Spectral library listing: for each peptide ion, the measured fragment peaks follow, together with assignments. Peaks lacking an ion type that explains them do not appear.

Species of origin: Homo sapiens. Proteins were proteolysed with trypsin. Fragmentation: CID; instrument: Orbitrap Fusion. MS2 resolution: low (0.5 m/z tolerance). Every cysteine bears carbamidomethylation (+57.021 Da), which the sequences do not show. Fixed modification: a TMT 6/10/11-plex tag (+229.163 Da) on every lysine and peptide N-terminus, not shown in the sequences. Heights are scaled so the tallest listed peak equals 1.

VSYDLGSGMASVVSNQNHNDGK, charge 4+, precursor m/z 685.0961
671.48;1.000 <y10++>
605.87;0.530 <b10++>
764.53;0.524 <y12++>
621.92;0.372 <y9++>
570.40;0.345 <b9++>
578.41;0.322 <y8++>
721.06;0.278 <y11++>
748.52;0.274 <b13++>
800.14;0.235 <y13++>
690.08;0.218 <b12-H2O++>
662.47;0.198 <y4+>
791.99;0.192 <b14++>
649.45;0.160 <b11++>
640.39;0.138 <b11-H2O++>
807.37;0.113 <b5+>
1008.50;0.106 <b8+>
791.09;0.092 <y13-H2O++>
457.36;0.084 <y6++>
864.46;0.079 <b6+>
Confidence: very strong

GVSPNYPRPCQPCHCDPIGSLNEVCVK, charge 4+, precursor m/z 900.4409
719.21;1.000 <b16+++>
989.07;0.721 <b24+++>
956.07;0.698 <b23+++>
1078.12;0.523 <b16++>
635.35;0.382 <y3+>
789.28;0.353 <b18+++>
1075.48;0.290 <b26+++>
913.03;0.249 <b22+++>
734.42;0.208 <y4+>
1042.40;0.206 <b25+++>
977.52;0.200 <y6+>
1234.59;0.197 <y9+>
808.19;0.167 <b19+++>
940.67;0.153 <b14++>
1444.76;0.149 <y11+>
723.06;0.149 <y11++>
743.52;0.119 <b11++>
874.72;0.117 <b21+++>
376.17;0.115 <y1+>
863.46;0.110 <y5+>
751.45;0.102 <b17+++>
872.03;0.083 <b13++>
475.31;0.082 <y2+>
680.89;0.081 <b15+++>
1235.59;0.079 <y9+ isotope>
978.51;0.072 <y6+ isotope>
1445.77;0.071 <y11+ isotope>
636.38;0.067 <y3+ isotope>
Confidence: very strong